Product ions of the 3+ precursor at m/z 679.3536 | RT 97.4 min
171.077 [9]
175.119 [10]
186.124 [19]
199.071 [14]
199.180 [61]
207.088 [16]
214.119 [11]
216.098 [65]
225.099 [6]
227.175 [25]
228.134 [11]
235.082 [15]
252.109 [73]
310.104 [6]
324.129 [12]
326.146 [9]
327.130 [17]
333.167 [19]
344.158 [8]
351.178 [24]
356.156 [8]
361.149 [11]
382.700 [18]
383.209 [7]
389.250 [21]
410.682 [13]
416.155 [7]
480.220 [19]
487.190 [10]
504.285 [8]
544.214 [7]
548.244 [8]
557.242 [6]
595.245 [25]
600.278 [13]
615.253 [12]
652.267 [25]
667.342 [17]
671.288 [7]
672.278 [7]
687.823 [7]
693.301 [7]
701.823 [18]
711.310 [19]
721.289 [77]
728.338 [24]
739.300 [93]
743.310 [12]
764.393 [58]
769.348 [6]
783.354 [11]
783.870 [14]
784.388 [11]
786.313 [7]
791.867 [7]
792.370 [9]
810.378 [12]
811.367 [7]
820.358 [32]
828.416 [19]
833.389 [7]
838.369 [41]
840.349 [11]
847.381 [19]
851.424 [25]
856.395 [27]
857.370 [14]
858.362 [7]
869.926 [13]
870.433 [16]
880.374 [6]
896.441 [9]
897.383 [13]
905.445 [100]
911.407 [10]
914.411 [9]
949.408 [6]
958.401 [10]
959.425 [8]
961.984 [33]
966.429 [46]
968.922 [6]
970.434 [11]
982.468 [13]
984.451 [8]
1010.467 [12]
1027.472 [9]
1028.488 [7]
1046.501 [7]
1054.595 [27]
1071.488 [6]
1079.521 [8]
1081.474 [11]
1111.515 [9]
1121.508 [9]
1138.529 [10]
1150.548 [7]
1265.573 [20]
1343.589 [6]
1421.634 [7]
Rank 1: ILAGDRVTVEMSPYDLTR (confidence 99%)
Mods: none; Chemical formula: C88H146N24O29S; Monoisotopic mass: 2035.0408 Da; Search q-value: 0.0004; Protein match: Translation initiation factor IF-1 (infA, Q04ML4); Taxon: Streptococcus pneumoniae
Peak assignments:
905.445: y16^2+
199.180: a2
764.393: y6
961.984: y17^2+
1054.595: b10
227.175: b2
851.424: y7
389.250: y3
186.124: y3-18^2+
382.700: y6^2+
667.342: y5
870.433: y15^2+ M+1
982.468: y8
869.926: y15^2+
175.119: y1
896.441: y16-18^2+
1111.515: y9

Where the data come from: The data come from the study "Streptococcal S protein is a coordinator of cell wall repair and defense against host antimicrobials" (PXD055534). Species of origin: Streptococcus pneumoniae D39. Sample details: strain: D39; material: cell lysate; medium: C+Y medium; time: exponential phase (OD600 0.2); extract: GFP-Trap pull-down. Proteins were proteolysed with trypsin. Run on Orbitrap Exploris 480.